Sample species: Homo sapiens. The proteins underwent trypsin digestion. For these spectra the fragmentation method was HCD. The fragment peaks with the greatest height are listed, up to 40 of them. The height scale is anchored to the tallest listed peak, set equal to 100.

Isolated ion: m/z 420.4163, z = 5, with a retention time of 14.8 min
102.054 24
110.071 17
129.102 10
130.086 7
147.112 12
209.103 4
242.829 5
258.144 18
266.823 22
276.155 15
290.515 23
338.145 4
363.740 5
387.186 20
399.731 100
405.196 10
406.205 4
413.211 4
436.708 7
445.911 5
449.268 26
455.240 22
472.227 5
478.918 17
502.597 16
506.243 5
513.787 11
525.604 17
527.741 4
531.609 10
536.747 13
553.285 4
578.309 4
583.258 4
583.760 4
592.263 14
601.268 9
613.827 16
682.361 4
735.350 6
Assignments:
b6++ 399.731
b7++ 449.268
immonium E 102.054
b6+++ 266.823
b11+++ 455.240
y3-H2O 387.186
y2-H2O 258.144
b12+++ 478.918
immonium H 110.071
b10++ 613.827
b13+++ 502.597
y2 276.155
y11-H2O++ 592.263
y10++ 536.747
y1 147.112
b8++ 513.787
y1-H2O 129.102
b14+++ 531.609
y3 405.196
y11++ 601.268
y1-NH3 130.086
y8++ 436.708
y7 735.350
y9++ 472.227
y4 506.243
y10-H2O++ 527.741
b11++ 682.361
internal EAH 338.145
b9++ 578.309
internal AH 209.103
Best hit: RKRELDVEEAHAASTEEK
Certainty: confident, 99%
Other possibilities: -
PTMs: none | Formula: C86H144N28O33 | Precursor mass error: +0.0 ppm | Backbone bonds with an ion: 12 of 17 | Protein: m7GpppX diphosphatase (DCPS, Q96C86) | Residues: 11-28 | Taxon: Homo sapiens | Residues whose order the peaks leave open: R1-D6